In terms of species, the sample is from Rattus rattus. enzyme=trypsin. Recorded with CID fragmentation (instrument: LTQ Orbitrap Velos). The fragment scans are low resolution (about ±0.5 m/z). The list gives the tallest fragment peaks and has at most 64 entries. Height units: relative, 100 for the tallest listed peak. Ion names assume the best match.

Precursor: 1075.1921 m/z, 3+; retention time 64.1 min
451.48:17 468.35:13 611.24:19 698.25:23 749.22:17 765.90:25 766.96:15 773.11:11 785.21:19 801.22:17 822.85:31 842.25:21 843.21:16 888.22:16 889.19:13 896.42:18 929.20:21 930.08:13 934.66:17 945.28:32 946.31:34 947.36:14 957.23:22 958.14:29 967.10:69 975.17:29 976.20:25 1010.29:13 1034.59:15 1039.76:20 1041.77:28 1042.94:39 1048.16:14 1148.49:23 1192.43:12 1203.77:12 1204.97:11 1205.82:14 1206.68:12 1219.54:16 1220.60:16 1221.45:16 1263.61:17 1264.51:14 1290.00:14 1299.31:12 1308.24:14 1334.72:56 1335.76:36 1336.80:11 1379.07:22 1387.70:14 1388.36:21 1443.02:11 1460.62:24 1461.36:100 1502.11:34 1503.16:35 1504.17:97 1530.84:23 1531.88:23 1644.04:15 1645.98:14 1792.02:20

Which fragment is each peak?
468.35  b1
611.24  y2
698.25  y3
765.90  b11++
785.21  y4
801.22  b4
822.85  b12++
842.25  y5
929.20  y6
930.08  y6 iso1
945.28  y14++
1010.29  b15++
1148.49  b17++
1219.54  b8
1263.61  b20++
1334.72  b9
1335.76  b9 iso1
1379.07  y22++
1530.84  b11
1531.88  b11 iso1

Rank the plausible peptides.
(itraq8)-YGLYSSPFDPVLFDLEM(ox)SGSSC(cam)K(itraq8), 99%

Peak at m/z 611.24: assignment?
The signal at m/z 611.24 corresponds to y2, namely the last 2 residues (CK), charge 1+.